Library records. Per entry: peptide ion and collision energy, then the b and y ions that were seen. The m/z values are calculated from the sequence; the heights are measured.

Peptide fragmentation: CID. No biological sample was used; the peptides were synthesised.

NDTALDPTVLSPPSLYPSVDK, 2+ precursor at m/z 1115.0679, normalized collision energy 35
1102.578:100 [y_10]; 1189.610:83 [y_11]; 1599.863:78 [y_15]; 1302.694:68 [y_12]; 1040.526:42 [b_10]; 927.442:33 [b_9]; 545.293:27 [y_5]; 1684.843:25 [b_16]; 1714.890:20 [y_16]; 1127.558:20 [b_11];
630.273:16 [b_6]; 708.356:12 [y_6]; 1401.762:10 [y_13]; 1521.780:9 [b_15]; 1000.533:8 [y_19^2]; 1005.525:6 [y_9]; 515.246:6 [b_5]; 1827.974:5 [y_17]; 821.440:4 [y_7]; 1967.996:4 [b_19];
595.309:4 [y_11^2]; 828.373:3 [b_8]; 800.435:3 [y_15^2]; 914.491:3 [y_17^2]; 908.472:3 [y_8]; 857.949:3 [y_16^2]; 1408.695:3 [b_14]; 1502.810:2 [y_14]; 727.326:2 [b_7]; 402.162:2 [b_4];
448.240:1 [y_4]; 1058.046:1 [y_20^2]; 1224.611:1 [b_12]; 1781.896:1 [b_17]; 701.385:1 [y_13^2]; 1321.663:1 [b_13]; 1899.011:1 [y_18]; 361.208:1 [y_3]; 1868.928:1 [b_18]; 331.125:1 [b_3];
751.909:1 [y_14^2]

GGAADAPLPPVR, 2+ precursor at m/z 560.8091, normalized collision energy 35
678.430:100 [y_6]; 468.269:60 [y_9^2]; 468.293:60 [y_4]; 443.188:40 [b_6]; 653.325:31 [b_8]; 749.467:15 [y_7]; 864.494:10 [y_8]; 372.151:8 [b_5]; 750.378:6 [b_9]; 257.124:4 [b_4];
371.240:3 [y_3]; 540.241:3 [b_7]; 946.499:3 [b_11]; 581.377:3 [y_5]; 175.119:2 [y_1]; 503.788:2 [y_10^2]; 339.719:2 [y_6^2]; 532.298:2 [y_11^2]; 186.087:2 [b_3]; 935.531:1 [y_9];
375.237:1 [y_7^2]; 432.751:1 [y_8^2]; 274.187:1 [y_2]; 847.431:1 [b_10]; 1006.568:1 [y_10]

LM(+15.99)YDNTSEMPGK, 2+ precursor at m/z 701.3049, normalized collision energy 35
1141.483:100 [y_10]; 301.187:63 [y_3]; 1101.423:38 [b_9]; 432.200:31 [y_8^2]; 432.228:31 [y_4]; 978.420:17 [y_9]; 863.393:16 [y_8]; 261.127:12 [b_2]; 970.382:11 [b_8]; 648.302:9 [y_6];
539.217:8 [b_4]; 749.350:7 [y_7]; 561.270:6 [y_5]; 653.260:6 [b_5]; 644.763:6 [y_11^2]; 424.190:4 [b_3]; 204.134:4 [y_2]; 754.308:4 [b_6]; 571.245:3 [y_10^2]; 1198.475:2 [b_10];
841.340:2 [b_7]; 1255.497:1 [b_11]; 1288.518:1 [y_11]; 489.713:1 [y_9^2]

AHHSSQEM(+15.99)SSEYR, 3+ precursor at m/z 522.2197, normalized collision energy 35
462.685:100 [b_8^2]; 641.289:88 [y_5]; 338.182:56 [y_2]; 506.201:50 [b_9^2]; 389.167:50 [b_7^2]; 614.238:36 [b_11^2]; 554.257:34 [y_4]; 788.324:25 [y_6]; 394.666:23 [y_6^2]; 678.778:23 [y_11^2];
467.225:21 [y_3]; 459.187:19 [y_7^2]; 324.646:18 [b_6^2]; 648.285:14 [b_6]; 777.327:14 [b_7]; 209.103:13 [b_2]; 917.367:11 [y_7]; 433.194:11 [b_4]; 610.248:10 [y_10^2]; 346.162:9 [b_3];
695.770:7 [b_12^2]; 566.732:6 [y_9^2]; 321.148:3 [y_5^2]; 924.363:3 [b_8]; 175.119:2 [y_1]; 260.617:2 [b_5^2]; 234.116:1 [y_3^2]; 747.307:1 [y_12^2]; 523.216:1 [y_8^2]; 1045.426:1 [y_8]

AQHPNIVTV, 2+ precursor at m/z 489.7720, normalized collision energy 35
760.410:100 [b_7]; 431.233:90 [b_8^2]; 431.286:90 [y_4]; 219.134:52 [y_2]; 861.458:23 [b_8]; 661.342:20 [b_6]; 318.202:10 [y_3]; 380.709:10 [b_7^2]; 642.382:3 [y_6]; 337.162:3 [b_3];
454.253:1 [y_8^2]; 200.103:1 [b_2]; 779.441:1 [y_7]; 548.258:1 [b_5]; 434.215:1 [b_4]; 390.224:1 [y_7^2]; 331.174:1 [b_6^2]; 545.329:1 [y_5]

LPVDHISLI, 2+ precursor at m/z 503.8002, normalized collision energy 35
447.258:100 [y_8^2]; 438.253:57 [b_8^2]; 762.414:51 [b_7]; 875.499:48 [b_8]; 381.711:29 [b_7^2]; 675.382:25 [b_6]; 796.456:19 [y_7]; 245.186:19 [y_2]; 425.239:19 [b_4]; 893.509:16 [y_8];
562.298:16 [b_5]; 211.144:6 [b_2]; 697.388:5 [y_6]; 332.218:5 [y_3]; 445.302:4 [y_4]; 582.361:3 [y_5]; 310.213:2 [b_3]; 338.195:2 [b_6^2]; 281.653:2 [b_5^2]; 398.732:2 [y_7^2];
349.198:1 [y_6^2]

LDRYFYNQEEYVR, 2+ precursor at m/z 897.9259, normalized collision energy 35
783.870:100 [y_11^2]; 1100.501:31 [y_8]; 1100.516:31 [b_8]; 566.293:23 [y_4]; 1410.632:23 [y_10]; 1358.601:22 [b_10]; 1247.569:21 [y_9]; 1229.559:21 [b_9]; 858.414:19 [b_6]; 437.251:17 [y_3];
937.437:15 [y_7]; 695.336:14 [y_5]; 695.351:14 [b_5]; 823.394:11 [y_6]; 1620.733:8 [b_12]; 972.457:7 [b_7]; 385.219:7 [b_3]; 1521.664:6 [b_11]; 841.384:6 [y_12^2]; 548.283:4 [b_4];
679.804:3 [b_10^2]; 761.336:1 [b_11^2]; 615.283:1 [b_9^2]; 810.870:1 [b_12^2]; 274.187:1 [y_2]; 624.288:1 [y_9^2]; 469.222:1 [y_7^2]; 429.711:1 [b_6^2]

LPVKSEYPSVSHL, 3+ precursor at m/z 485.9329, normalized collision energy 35
320.177:100 [y_6^2]; 671.854:51 [y_12^2]; 639.346:43 [y_6]; 409.226:42 [b_7^2]; 817.445:38 [b_7]; 662.848:36 [b_12^2]; 542.293:25 [y_5]; 623.327:24 [y_11^2]; 457.753:14 [b_8^2]; 455.261:10 [y_4];
401.708:9 [y_7^2]; 654.382:9 [b_6]; 573.793:8 [y_10^2]; 356.193:7 [y_3]; 211.144:6 [b_2]; 501.269:4 [b_9^2]; 310.213:2 [b_3]; 269.161:2 [y_2]; 802.409:2 [y_7]; 550.803:2 [b_10^2];
438.307:1 [b_4]; 327.695:1 [b_6^2]; 1018.484:1 [y_9]; 228.134:1 [y_4^2]; 466.230:1 [y_8^2]; 525.340:1 [b_5]; 594.319:1 [b_11^2]; 271.650:1 [y_5^2]; 263.173:1 [b_5^2]; 1001.530:1 [b_9];
914.498:1 [b_8]; 219.657:1 [b_4^2]; 931.452:1 [y_8]; 178.600:1 [y_3^2]; 1100.599:1 [b_10]

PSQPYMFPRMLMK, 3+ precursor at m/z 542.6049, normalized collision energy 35
657.332:100 [y_10^2]; 764.877:39 [y_12^2]; 721.361:20 [y_11^2]; 527.274:8 [y_8^2]; 740.351:7 [b_12^2]; 775.432:5 [y_6]; 674.831:5 [b_11^2]; 704.307:5 [b_6]; 313.151:4 [b_3]; 608.806:3 [y_9^2];
522.278:3 [y_4]; 185.092:3 [b_2]; 922.500:2 [y_7]; 278.153:2 [y_2]; 461.754:2 [y_7^2]; 618.289:2 [b_10^2]; 388.219:2 [y_6^2]; 1053.541:2 [y_8]; 410.203:1 [b_4]; 573.267:1 [b_5];
678.379:1 [y_5]; 391.237:1 [y_3]; 1313.657:1 [y_10]; 552.768:1 [b_9^2]; 851.376:1 [b_7]; 1216.604:1 [y_9]; 196.122:1 [y_3^2]; 1348.654:1 [b_11]; 1235.570:1 [b_10]; 1104.530:1 [b_9];
948.428:1 [b_8]

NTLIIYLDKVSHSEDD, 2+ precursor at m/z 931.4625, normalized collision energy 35
864.944:100 [b_15^2]; 1307.575:39 [y_11]; 807.430:34 [b_14^2]; 916.401:30 [y_8]; 689.237:29 [y_6]; 1420.659:25 [y_12]; 874.441:23 [y_15^2]; 1173.688:23 [b_10]; 1031.428:22 [y_9]; 1144.512:21 [y_10];
823.917:19 [y_14^2]; 442.266:18 [b_4]; 1260.720:16 [b_11]; 329.182:16 [b_3]; 699.393:14 [b_12^2]; 788.306:14 [y_7]; 831.497:13 [b_7]; 602.205:13 [y_5]; 718.413:10 [b_6]; 767.375:10 [y_13^2];
1533.743:9 [y_13]; 946.524:7 [b_8]; 555.350:6 [b_5]; 1074.619:6 [b_9]; 654.291:5 [y_11^2]; 1397.779:5 [b_12]; 516.217:4 [y_9^2]; 465.146:4 [y_4]; 587.348:3 [b_10^2]; 378.114:1 [y_3];
1646.827:1 [y_14]; 1484.811:1 [b_13]

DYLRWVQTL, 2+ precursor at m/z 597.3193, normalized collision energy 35
531.772:100 [b_8^2]; 961.489:88 [b_7]; 833.430:88 [b_6]; 233.150:43 [y_2]; 361.208:39 [y_3]; 548.283:22 [b_4]; 802.457:14 [y_6]; 481.248:13 [b_7^2]; 646.356:13 [y_5]; 734.362:13 [b_5];
1062.537:8 [b_8]; 279.098:7 [b_2]; 915.541:7 [y_7]; 539.806:6 [y_8^2]; 460.277:5 [y_4]; 392.182:4 [b_3]; 458.274:4 [y_7^2]; 417.219:2 [b_6^2]; 1078.604:1 [y_8]

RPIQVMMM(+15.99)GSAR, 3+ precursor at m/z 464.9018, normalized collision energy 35
668.285:100 [y_6]; 502.248:92 [b_8^2]; 537.245:79 [y_5]; 428.730:78 [b_7^2]; 390.210:78 [y_4]; 334.646:76 [y_6^2]; 594.372:76 [b_5]; 363.210:72 [b_6^2]; 725.413:57 [b_6]; 400.167:40 [y_7^2];
297.690:29 [b_5^2]; 495.304:26 [b_4]; 799.326:17 [y_7]; 449.701:15 [y_8^2]; 530.759:14 [b_9^2]; 269.126:14 [y_5^2]; 574.275:13 [b_10^2]; 248.156:12 [b_4^2]; 254.161:11 [b_2]; 570.272:10 [y_10^2];
367.245:9 [b_3]; 856.453:9 [b_7]; 333.188:8 [y_3]; 898.394:6 [y_8]; 246.156:6 [y_2]; 513.730:4 [y_9^2]; 609.793:3 [b_11^2]; 175.119:3 [y_1]; 618.799:1 [y_11^2]; 184.126:1 [b_3^2];
1003.489:1 [b_8]